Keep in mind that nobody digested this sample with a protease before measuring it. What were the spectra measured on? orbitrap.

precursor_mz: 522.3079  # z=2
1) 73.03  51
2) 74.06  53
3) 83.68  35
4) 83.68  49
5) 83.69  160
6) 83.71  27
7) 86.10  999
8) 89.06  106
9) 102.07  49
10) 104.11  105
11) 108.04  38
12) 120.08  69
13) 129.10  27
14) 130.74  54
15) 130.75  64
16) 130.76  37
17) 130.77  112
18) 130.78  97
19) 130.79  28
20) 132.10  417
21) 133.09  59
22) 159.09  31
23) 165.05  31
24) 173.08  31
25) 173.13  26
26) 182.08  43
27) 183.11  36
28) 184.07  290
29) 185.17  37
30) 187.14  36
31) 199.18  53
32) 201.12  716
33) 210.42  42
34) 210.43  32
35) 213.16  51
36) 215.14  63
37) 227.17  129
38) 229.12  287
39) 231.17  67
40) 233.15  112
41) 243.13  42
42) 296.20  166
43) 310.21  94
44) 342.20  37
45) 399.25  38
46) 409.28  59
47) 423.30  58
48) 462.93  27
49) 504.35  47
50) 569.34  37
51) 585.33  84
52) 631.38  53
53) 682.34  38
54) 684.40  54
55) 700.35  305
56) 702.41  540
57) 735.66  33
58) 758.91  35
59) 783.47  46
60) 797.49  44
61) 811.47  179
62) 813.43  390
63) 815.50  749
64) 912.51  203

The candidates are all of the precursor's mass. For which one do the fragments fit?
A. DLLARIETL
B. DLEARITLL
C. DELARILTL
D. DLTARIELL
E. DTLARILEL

A, that is, DLLARIETL.

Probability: 0.99
Fragment annotation:
- imm(L/I), 86.10
- y7, 815.50
- a2, 201.12
- y6, 702.41
- y1, 132.10
- b2, 229.12
- b8, 912.51
- b7, 811.47
- internal LL, 227.17
- y2, 233.15
- y2-H2O, 215.14
- y6-H2O, 684.40
- y5, 631.38
- imm(T), 74.06
- internal LL-CO, 199.18
- a7, 783.47
- y7-H2O, 797.49
- internal IE, 243.13
- y7-H2O 2+, 399.25
- b3, 342.20
- b5, 569.34